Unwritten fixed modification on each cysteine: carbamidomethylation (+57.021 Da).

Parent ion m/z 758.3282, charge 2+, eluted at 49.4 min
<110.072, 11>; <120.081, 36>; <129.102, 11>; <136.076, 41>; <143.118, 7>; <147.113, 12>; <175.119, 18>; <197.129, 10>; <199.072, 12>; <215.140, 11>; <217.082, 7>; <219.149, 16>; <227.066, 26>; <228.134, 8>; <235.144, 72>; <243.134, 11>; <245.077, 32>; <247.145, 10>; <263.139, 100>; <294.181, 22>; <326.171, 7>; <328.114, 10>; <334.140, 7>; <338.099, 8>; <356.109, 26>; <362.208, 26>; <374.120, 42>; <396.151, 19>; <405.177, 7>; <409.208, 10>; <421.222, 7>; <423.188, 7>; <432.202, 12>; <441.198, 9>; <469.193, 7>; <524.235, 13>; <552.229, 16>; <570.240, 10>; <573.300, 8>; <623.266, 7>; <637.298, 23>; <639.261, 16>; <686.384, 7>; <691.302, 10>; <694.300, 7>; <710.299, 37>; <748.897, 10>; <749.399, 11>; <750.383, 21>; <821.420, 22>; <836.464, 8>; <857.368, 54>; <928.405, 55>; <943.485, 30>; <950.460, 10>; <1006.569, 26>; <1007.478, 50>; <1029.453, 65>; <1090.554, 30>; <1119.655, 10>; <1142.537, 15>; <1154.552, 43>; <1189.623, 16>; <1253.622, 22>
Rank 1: EN[Deamidated]ELTAFADDDFK
Confidence: firm, 98%
Could also be: n/a
Matched intensity: 38%
Backbone bonds with an ion: 11 of 12
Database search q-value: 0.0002
Protein's organism: Cupriavidus necator
Neutral mass: 1514.642 Da
Order not shown by the fragments: E1-N2
Identified fragments:
m/z 147.113: y1
m/z 294.181: y2
m/z 409.208: y3
m/z 524.235: y4
m/z 639.261: y5
m/z 710.299: y6
m/z 857.368: y7
m/z 928.405: y8
m/z 1029.453: y9
m/z 1142.537: y10
m/z 245.077: b2
m/z 374.120: b3
m/z 129.102: y1-H2O
m/z 227.066: b2-H2O
m/z 356.109: b3-H2O
m/z 469.193: b4-H2O
m/z 570.240: b5-H2O
m/z 217.082: a2
m/z 334.140: FAD internal
m/z 405.177: AFAD internal
m/z 120.081: imm(F)

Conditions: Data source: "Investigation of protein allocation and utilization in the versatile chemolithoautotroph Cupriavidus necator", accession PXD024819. Origin (species): Cupriavidus necator H16. Conditions of this sample: strain: H16 (DSM 428); genome: GCA_000009285.2; material: whole cells; setting: chemostat steady state; medium: minimal medium, ammonium limitation (fructose carbon source); dilution rate: 0.25 per hour. Digestion: trypsin. Instrument = Q Exactive HF; fragmentation = HCD.